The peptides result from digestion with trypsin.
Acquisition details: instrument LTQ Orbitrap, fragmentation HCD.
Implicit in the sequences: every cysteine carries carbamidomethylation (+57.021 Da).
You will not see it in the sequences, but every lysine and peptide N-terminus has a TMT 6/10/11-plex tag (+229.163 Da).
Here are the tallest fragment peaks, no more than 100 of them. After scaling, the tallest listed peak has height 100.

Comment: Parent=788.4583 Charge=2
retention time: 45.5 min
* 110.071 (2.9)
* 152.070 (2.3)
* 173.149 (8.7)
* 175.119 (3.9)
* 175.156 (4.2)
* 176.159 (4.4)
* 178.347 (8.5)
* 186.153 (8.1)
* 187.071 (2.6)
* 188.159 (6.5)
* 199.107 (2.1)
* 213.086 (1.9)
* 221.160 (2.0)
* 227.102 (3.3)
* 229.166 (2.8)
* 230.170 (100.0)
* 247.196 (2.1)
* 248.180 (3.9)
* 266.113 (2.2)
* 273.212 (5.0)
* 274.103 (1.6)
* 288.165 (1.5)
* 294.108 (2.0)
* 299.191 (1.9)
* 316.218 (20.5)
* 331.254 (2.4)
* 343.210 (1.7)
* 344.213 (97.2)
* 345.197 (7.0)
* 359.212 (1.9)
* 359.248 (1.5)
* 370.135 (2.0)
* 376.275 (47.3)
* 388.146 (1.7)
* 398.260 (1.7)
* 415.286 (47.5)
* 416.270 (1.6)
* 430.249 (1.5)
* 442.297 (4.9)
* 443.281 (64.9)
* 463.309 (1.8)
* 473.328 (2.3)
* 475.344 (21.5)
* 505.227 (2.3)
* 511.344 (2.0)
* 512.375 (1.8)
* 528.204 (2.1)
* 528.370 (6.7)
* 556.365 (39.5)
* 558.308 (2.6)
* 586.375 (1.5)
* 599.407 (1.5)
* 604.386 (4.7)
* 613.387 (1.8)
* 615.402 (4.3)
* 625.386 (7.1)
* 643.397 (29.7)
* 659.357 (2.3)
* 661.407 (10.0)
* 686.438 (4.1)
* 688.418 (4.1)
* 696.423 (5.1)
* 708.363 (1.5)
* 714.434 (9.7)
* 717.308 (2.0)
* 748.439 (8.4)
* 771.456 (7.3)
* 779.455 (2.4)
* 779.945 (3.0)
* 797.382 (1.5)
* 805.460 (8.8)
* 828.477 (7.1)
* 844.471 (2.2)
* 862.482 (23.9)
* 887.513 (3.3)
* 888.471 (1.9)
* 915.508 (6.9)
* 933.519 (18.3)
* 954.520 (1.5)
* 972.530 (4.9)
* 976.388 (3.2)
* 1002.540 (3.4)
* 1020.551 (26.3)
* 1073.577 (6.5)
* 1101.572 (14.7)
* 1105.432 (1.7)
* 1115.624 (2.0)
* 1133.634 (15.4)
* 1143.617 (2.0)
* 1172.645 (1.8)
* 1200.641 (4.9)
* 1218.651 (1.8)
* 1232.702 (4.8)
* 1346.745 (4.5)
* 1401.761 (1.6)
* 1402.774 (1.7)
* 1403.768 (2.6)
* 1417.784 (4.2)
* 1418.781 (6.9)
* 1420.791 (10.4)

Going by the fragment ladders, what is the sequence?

In neutral form, the 2+ precursor at m/z 788.4583 has a mass of 1574.902 Da.

y series, C-terminal residue first, counted from water plus a proton (19.018):
y1 376.275: +357.257 = K(+229.16)
y2 475.344: +99.069 = V
y3 604.386: +129.042 = E
y4 661.407: +57.021 = G
y5 748.439: +87.032 = S
y6 805.460: +57.021 = G
y7 862.482: +57.022 = G
y8 933.519: +71.037 = A
y9 1020.551: +87.032 = S
y10 1133.634: +113.083 = L/I
y11 1232.702: +99.068 = V
Whole peptide (MH+) minus the last y ion: 343.21 = N with the terminal +229.16

b series, N-terminal end first, starting from the mass of a proton (1.007):
b1 344.213: +343.206 = N with the terminal +229.16
b2 443.281: +99.068 = V
b3 556.365: +113.084 = L/I
b4 643.397: +87.032 = S
b5 714.434: +71.037 = A
b6 771.456: +57.022 = G
b7 828.477: +57.021 = G
b8 915.508: +87.031 = S
b9 972.530: +57.022 = G
b10 1101.572: +129.042 = E
b11 1200.641: +99.069 = V
Going from the last b ion to the whole peptide (MH+ minus water): 357.26 = K(+229.16)

matched_peptide = NVLSAGGSGEVK; calculated_mass = 1574.903 Da. The mass differences alone cannot distinguish L from I.

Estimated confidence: near certain
Identified fragments:
- 376.275: y1
- 475.344: y2
- 604.386: y3
- 661.407: y4
- 748.439: y5
- 805.460: y6
- 862.482: y7
- 933.519: y8
- 1020.551: y9
- 1133.634: y10
- 1232.702: y11
- 344.213: b1
- 443.281: b2
- 556.365: b3
- 643.397: b4
- 714.434: b5
- 771.456: b6
- 828.477: b7
- 915.508: b8
- 972.530: b9
- 1101.572: b10
- 1200.641: b11
- 359.248: y1-NH3
- 586.375: y3-H2O
- 844.471: y7-H2O
- 1002.540: y9-H2O
- 1115.624: y10-H2O
- 625.386: b4-H2O
- 696.423: b5-H2O
- 954.520: b9-H2O
- 316.218: a1
- 415.286: a2
- 528.370: a3
- 615.402: a4
- 686.438: a5
- 887.513: a8
- 1073.577: a10
- 1172.645: a11
- 779.455: precursor-H2O^2
- 779.945: precursor-NH3^2
- 187.071: internal GE
- 274.103: internal SGE
- 230.170: tag ion
Probable second peptide in the scan: DCPDGSDEAPEICPQSK/3 at m/z 788.37, with y2 463.309, b2 505.227, y4 688.418, b4 717.308, b7 976.388, b8 1105.432